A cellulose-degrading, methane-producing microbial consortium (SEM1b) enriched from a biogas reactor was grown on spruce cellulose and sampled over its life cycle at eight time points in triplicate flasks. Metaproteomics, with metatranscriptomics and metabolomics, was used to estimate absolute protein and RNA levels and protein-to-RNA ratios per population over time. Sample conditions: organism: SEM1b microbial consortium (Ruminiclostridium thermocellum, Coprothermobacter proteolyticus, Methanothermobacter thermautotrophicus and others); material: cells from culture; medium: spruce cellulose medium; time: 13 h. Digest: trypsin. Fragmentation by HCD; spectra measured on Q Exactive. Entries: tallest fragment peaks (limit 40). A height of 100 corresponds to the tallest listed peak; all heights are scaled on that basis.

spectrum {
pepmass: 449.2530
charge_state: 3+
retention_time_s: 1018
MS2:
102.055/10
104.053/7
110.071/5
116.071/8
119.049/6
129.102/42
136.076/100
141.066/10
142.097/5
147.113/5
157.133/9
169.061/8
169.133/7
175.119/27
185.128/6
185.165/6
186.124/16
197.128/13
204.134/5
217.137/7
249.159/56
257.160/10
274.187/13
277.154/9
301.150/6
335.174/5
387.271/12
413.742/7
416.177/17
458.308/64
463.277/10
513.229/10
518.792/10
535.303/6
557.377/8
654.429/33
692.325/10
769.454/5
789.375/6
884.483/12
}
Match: YIGKDDPVAIVR
Estimated probability: 0.99
Elemental formula: C61H100N16O18
Mass error: -2.2 ppm
Matched intensity: 73%
Cleavages seen: 9 of 11
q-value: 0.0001
Protein match: Fructose-1,6-bisphosphate aldolase/phosphatase (fbp, A0A7J4MVX9)
Identified fragments: {"136.076": "Y immonium", "458.308": "y4", "249.159": "a2", "654.429": "y6", "175.119": "y1", "416.177": "int(GKDD)", "186.124": "int(GK)", "274.187": "y2", "197.128": "int(PV)", "387.271": "y3", "884.483": "y8", "257.160": "y2-NH3", "692.325": "b6", "157.133": "int(AI-CO)", "277.154": "b2", "557.377": "y5", "169.133": "int(PV-CO)", "185.128": "int(AI)", "301.150": "int(GKD)", "535.303": "y10²⁺", "789.375": "b7", "769.454": "y7"}